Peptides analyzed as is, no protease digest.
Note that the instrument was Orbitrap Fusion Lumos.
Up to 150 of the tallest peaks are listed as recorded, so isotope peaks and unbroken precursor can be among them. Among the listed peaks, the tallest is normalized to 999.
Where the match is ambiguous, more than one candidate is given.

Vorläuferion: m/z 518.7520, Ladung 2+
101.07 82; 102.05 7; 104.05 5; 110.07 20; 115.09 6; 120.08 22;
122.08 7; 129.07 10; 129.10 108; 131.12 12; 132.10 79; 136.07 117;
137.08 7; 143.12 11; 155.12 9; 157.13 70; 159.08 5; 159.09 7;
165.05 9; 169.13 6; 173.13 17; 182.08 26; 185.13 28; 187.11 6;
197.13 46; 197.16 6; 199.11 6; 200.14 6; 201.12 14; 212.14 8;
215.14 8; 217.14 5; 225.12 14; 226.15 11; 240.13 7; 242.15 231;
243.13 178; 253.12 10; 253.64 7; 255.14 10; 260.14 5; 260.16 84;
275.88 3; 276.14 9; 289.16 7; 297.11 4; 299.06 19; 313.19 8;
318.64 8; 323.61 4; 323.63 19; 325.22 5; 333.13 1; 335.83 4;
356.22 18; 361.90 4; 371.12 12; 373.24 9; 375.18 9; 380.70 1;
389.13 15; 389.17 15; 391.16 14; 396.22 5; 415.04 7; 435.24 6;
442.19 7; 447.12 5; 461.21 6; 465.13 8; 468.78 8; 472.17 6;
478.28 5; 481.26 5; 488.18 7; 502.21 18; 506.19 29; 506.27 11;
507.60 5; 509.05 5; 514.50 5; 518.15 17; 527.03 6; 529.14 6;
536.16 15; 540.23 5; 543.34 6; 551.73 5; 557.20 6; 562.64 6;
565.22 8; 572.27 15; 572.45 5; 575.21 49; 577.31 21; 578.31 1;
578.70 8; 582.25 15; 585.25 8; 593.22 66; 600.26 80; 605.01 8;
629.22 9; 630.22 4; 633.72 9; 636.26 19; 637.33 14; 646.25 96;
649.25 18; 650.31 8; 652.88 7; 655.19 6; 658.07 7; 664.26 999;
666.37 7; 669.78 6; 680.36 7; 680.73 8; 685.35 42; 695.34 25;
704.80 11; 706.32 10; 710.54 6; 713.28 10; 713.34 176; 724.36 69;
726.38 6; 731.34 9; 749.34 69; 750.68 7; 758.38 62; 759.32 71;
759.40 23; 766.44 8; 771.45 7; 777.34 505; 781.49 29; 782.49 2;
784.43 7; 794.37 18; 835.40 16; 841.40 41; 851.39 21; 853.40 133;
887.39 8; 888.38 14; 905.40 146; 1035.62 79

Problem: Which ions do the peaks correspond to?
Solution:
664.26 → b6
777.34 → b7
242.15 → y2-H2O
243.13 → y2-NH3
713.34 → b7-CH4SO
905.40 → b8
646.25 → b6-H2O
260.16 → y2
101.07 → Imm-Q
600.26 → b6-CH4SO
132.10 → y1
157.13 → int AL-CO
749.34 → a7
593.22 → b5
575.21 → b5-H2O
841.40 → b8-CH4SO
506.19 → b4
185.13 → int AL
636.26 → a6
323.63 → b6-H2O^2+
356.22 → y3-NH3
389.17 → b7^2+
389.13 → int DDSA
888.38 → b8-NH3
391.16 → b3
276.14 → b2
373.24 → y3
565.22 → a5
212.14 → b2-CH4SO
313.19 → int ALQ
887.39 → b8-H2O
488.18 → b4-H2O
442.19 → b4-CH4SO
104.05 → Imm-M
159.08 → int SA
297.11 → b5^2+

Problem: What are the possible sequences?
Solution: KM(ox)DDSALQL, 99%

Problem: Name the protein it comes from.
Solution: Sorting nexin-18 (SNX18, Q96RF0, Homo sapiens), residues 437 to 445.

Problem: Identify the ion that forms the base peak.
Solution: m/z 664.26 is assigned as b6, that is, the first 6 residues (KMDDSA), charge 1+.

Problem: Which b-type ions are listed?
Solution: b2, b3, b4, b5, b6, b7 and b8.

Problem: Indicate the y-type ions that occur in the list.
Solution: y1, y2 and y3.